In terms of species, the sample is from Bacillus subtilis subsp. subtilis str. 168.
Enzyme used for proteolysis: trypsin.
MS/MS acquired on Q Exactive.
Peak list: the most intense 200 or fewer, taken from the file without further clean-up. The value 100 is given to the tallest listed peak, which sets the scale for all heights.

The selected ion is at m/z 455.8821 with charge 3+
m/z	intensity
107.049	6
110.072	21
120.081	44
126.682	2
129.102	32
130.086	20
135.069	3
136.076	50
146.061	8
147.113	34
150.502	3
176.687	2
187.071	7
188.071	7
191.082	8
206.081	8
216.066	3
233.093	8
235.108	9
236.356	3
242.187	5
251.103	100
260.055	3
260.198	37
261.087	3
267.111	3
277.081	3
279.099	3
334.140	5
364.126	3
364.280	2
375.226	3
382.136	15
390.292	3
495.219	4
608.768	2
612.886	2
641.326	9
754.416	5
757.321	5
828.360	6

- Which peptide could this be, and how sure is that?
  DYADFLHEDLK (99%)

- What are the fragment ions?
  110.072: imm(H); 120.081: imm(F); 129.102: y_1-H2O; 130.086: y_1-NH3; 136.076: imm(Y); 147.113: y_1; 187.071: int. AD; 235.108: int. YA; 242.187: y_2-H2O; 251.103: a_2; 260.198: y_2; 261.087: b_2-H2O; 267.111: int. HE; 279.099: b_2; 334.140: int. ADF; 364.126: int. HED-H2O; 375.226: y_3; 382.136: int. HED; 495.219: int. LHED; 641.326: y_5; 754.416: y_6